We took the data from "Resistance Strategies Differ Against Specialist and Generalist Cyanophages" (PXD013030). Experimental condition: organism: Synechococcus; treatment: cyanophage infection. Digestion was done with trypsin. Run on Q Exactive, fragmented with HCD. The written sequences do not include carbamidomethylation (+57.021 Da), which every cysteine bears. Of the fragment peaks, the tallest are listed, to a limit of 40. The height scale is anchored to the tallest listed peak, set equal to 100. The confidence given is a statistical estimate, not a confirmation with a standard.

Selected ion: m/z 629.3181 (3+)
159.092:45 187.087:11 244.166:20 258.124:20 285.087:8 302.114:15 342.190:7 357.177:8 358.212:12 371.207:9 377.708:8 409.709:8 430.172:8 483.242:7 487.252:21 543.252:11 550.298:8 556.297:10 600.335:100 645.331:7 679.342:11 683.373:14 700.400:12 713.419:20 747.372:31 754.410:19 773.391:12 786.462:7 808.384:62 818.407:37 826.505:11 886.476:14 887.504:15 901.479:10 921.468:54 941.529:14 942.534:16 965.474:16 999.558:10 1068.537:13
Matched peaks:
mz,ion
244.166,y2
357.177,internal-IEN
358.212,y3
377.708,y7-CH4SO^2+
409.709,y7^2+
483.242,y8^2+
487.252,y4
550.298,b5
600.335,y5
679.342,b6
683.373,y6-CH4SO
747.372,y6
754.410,y7-CH4SO
808.384,b7
818.407,y7
901.479,y8-CH4SO
921.468,b8
965.474,y8
1068.537,b9
Top hit: VLEHAEEIFAM(ox)IENPK (prob. 99%)
Modified residues: oxidation on M11; Elemental formula: C84H132N20O27S; Intensity explained: 62%; Bonds covered: 10 of 15; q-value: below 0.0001; Order not shown by the fragments: V1-A5, P15-K16
Further peaks fit a co-eluting peptide: AWLLQQIDGGR (2+, m/z 628.84): b2 258.124, b3 371.207, y6 645.331, y7 773.391, y8 886.476, y9 999.558